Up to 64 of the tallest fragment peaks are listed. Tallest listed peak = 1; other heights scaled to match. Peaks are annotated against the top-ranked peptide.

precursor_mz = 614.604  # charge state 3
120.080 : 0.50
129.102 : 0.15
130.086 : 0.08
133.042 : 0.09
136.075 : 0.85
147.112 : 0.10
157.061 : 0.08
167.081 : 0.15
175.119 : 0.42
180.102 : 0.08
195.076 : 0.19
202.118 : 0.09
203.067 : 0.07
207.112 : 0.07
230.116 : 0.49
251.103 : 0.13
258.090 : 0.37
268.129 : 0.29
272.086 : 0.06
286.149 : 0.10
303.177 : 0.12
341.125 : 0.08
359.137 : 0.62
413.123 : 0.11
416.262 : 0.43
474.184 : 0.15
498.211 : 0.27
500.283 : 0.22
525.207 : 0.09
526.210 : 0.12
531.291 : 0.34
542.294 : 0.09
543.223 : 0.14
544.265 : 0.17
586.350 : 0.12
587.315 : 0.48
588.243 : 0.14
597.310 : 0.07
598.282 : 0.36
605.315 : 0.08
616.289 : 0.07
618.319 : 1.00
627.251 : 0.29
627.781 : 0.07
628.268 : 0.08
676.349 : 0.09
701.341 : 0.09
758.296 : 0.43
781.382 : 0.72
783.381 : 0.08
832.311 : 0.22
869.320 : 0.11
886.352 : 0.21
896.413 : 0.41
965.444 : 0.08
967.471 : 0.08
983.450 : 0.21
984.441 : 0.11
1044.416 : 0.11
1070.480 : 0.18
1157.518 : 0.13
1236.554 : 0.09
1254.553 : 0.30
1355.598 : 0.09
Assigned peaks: y1 at 175.119, y2 at 303.177, y3 at 416.262, y4 at 531.291, y5 at 618.319, y6 at 781.382, y7 at 896.413, y8 at 983.450, y9 at 1070.480, y10 at 1157.518, y11 at 1254.553, y11++ at 627.781, y12 at 1355.598, b2 at 230.116, b5 at 588.243, y2-NH3 at 286.149, y8-H2O at 965.444, y11-H2O at 1236.554, a2 at 202.118, SD internal at 203.067, YS internal at 251.103, PC[+57.0215] internal at 258.090, PC[+57.0215]T-H2O internal at 341.125, PC[+57.0215]T internal at 359.137, PSSSD internal at 474.184, PC[+57.0215]TPS internal at 543.223, immonium C(cam) at 133.042, immonium Y at 136.075
Putative IDs: {"TQPC[+57.0215]TPSSSDYSDLQR": "99%"}
Mods: carbamidomethylation on C4
Elemental formula: C74H116N22O31S
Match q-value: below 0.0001
Species: Homo sapiens
Precursor neutral mass: 1840.790 Da
Specificity: one end was not made by the enzyme
Residues the ladder does not order: T1-Q2, P3-C4

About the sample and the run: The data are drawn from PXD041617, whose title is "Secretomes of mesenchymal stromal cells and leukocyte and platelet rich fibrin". Sample from Homo sapiens. The enzyme used for digestion was trypsin. Instrument: LTQ Orbitrap Elite, HCD.